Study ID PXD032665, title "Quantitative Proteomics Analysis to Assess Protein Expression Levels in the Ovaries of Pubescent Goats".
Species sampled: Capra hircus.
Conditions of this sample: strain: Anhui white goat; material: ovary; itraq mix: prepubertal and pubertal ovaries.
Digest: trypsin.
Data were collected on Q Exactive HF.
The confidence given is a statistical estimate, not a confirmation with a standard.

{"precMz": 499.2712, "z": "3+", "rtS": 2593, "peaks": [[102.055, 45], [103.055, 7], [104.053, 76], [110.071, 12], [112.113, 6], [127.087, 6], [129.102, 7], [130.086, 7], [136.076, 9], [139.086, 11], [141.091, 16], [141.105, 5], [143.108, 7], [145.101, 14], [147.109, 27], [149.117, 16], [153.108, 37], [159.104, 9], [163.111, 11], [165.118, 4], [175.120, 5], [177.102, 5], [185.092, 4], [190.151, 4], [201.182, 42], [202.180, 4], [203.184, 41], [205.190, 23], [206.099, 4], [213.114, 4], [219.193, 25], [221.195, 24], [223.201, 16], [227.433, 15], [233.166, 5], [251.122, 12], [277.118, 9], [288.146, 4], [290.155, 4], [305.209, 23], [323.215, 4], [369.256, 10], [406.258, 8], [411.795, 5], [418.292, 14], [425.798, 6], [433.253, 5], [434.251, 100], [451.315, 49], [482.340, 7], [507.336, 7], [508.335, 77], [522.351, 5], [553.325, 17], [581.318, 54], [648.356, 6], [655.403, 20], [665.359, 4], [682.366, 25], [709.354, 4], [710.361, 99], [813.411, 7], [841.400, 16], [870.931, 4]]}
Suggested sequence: (itraq8)-EFEMFGK(itraq8) (0.98)
PTMs: an iTRAQ 8-plex tag on the N-terminus and an iTRAQ 8-plex tag on K7
Molecular formula: C55[13C]14H106N14[15N]2O18S
Theoretical neutral mass: 1494.8002 Da
Error: -5.6 ppm
Bond coverage: 6 of 6
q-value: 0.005
Labelled peaks:
451.32 y1
508.34 y2
655.40 y3
434.25 b1
581.32 b2
710.36 b3
841.40 b4
406.26 a1
553.33 a2
682.37 a3
813.41 a4
277.12 FE internal
102.06 imm(E)
104.05 imm(M)
305.21 intact tag